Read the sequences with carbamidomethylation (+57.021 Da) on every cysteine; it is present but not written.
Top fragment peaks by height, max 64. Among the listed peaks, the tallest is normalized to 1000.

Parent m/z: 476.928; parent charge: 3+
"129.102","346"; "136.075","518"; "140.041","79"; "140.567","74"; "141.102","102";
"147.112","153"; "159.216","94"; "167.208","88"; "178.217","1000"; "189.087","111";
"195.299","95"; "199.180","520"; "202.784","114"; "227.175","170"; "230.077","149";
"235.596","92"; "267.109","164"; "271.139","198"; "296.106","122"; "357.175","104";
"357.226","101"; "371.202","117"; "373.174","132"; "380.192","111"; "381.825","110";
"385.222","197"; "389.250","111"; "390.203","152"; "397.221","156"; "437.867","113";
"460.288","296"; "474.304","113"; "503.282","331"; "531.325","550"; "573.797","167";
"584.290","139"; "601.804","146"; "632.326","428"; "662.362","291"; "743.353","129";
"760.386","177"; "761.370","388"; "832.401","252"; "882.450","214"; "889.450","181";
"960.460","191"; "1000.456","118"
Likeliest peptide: ILK[+114.0429]QAEELNEK
Probability correct: 0.99
Not ruled out: nothing close
PTMs: a diglycine remnant of ubiquitin on K3
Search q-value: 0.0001
Assignments: [(129.102, "y1-H2O"), (147.112, "y1"), (199.180, "a2"), (227.175, "b2"), (357.175, "internal ELN"), (373.174, "y3-NH3"), (390.203, "y3"), (503.282, "y4"), (601.804, "y9(2+)"), (632.326, "y5"), (743.353, "y6-H2O"), (761.370, "y6"), (832.401, "y7"), (960.460, "y8")]

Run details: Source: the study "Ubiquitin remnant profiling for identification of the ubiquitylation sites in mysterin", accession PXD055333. The specimen is from Homo sapiens. Sample conditions: strain: HEK293T; material: cells; genotype: mysterin RING finger and ATPase mutant (H4014N/K2426A/K2775A) overexpression; extract: K-ε-GG ubiquitin remnant peptide enrichment. Protease for the digest: trypsin. MS/MS on Orbitrap Fusion Lumos, fragmentation by HCD.